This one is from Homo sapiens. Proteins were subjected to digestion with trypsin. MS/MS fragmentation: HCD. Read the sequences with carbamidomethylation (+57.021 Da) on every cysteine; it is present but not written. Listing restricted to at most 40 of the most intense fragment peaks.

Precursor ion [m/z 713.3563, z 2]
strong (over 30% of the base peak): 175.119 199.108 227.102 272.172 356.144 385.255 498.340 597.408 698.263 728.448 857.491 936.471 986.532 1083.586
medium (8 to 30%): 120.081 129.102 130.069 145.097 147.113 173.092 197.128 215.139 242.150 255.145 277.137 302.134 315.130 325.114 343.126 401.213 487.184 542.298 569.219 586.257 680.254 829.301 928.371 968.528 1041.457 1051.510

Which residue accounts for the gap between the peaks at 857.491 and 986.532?
Measured gap 129.041 versus residue mass 129.043: a match to glutamate (E).

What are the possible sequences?
(pyro)-QSGSPEEMVLLPR
How sure: very high, 99%
Close rivals: none found

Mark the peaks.
272.172: y2
857.491: y7
1083.586: y9
356.144: int. PEE
728.448: y6
498.340: y4
385.255: y3
227.102: int. PE
597.408: y5
986.532: y8
175.119: y1
698.263: b7
199.108: int. PE-CO
928.371: b9
542.298: y9++
325.114: b4-H2O
569.219: b6
487.184: int. PEEM
1041.457: b10
829.301: b8
315.130: a4
255.145: y2-NH3
343.126: b4
968.528: y8-H2O
680.254: b7-H2O
586.257: int. PEEMV

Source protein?
Intermembrane lipid transfer protein VPS13C (VPS13C, Q709C8), residues 2992 to 3004.

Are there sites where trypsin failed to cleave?
No.